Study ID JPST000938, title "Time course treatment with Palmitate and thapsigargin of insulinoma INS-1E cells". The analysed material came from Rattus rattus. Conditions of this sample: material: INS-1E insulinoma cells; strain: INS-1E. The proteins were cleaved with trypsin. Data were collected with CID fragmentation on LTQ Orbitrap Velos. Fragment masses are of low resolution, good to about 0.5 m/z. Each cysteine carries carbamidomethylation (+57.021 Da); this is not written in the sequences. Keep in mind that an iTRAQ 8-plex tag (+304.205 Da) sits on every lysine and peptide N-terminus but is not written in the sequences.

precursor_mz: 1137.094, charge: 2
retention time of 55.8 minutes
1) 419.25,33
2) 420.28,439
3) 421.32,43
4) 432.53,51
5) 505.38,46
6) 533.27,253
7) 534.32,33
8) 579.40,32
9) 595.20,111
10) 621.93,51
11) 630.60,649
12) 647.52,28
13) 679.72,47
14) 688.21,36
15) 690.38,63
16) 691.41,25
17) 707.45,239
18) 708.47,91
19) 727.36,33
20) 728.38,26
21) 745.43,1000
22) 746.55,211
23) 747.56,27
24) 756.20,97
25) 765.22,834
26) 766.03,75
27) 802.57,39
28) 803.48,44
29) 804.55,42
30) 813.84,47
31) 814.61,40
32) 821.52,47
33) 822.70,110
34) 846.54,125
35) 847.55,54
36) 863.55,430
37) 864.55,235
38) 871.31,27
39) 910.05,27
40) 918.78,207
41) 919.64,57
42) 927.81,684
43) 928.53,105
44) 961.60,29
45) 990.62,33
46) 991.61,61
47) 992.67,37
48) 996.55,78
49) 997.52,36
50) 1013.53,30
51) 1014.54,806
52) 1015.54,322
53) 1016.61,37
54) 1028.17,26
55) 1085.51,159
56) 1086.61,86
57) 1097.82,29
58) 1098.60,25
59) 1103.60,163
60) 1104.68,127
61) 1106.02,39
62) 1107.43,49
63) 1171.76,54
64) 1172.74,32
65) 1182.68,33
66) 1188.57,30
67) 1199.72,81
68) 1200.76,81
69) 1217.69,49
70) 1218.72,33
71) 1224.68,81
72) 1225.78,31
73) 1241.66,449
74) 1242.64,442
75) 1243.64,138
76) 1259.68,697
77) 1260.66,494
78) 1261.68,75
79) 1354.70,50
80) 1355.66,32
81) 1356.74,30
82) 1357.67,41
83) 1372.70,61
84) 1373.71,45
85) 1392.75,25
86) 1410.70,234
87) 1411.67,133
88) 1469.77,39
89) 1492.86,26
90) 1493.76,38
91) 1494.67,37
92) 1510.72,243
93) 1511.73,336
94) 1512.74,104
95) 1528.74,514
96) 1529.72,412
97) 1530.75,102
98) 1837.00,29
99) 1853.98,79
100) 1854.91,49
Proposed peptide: DLPDGPDAPIDRQQYLR
ID confidence: 99%
Mods: only the fixed ones
Elemental formula: C92[13C]7H157N28[15N]O32
Intensity explained: 72%
Cleavages seen: 11 of 16
From protein: Synaptosomal-associated protein 29 (Snap29, F7FPA1)
Precursor neutral mass: 2272.173 Da
Order taken from the database: P6-D7, I10-D11, Q14-R17
Fragment annotation: b1 (420.28), b1+i (421.32), a2 (505.38), b2 (533.27), b2+i (534.32), y4 (579.40), y9^2 (595.20), y10^2 or b3 (630.60), y5-NH3 (690.38), y5-NH3+i (691.41), y5 (707.45), y5+i (708.47), b4 (745.43), b4+i (746.55), y13-H2O^2 (756.20), y13^2 (765.22), b5 (802.57), y14^2 (822.70), y6-NH3 (846.54), y6-NH3+i (847.55), y6 (863.55), y6+i (864.55), y16-H2O^2 (918.78), y16^2 (927.81), y7-NH3 (961.60), b7-H2O (996.55), b7 (1014.54), b7+i (1015.54), b8 (1085.51), b8+i (1086.61), b9 (1182.68), y10 (1259.68), y10+i (1260.66), y11-NH3 (1357.67), b11-H2O (1392.75), b11 (1410.70), b11+i (1411.67), y13-H2O (1510.72), y13 (1528.74), y13+i (1529.72), y16-NH3 (1837.00), y16 (1853.98), y16+i (1854.91)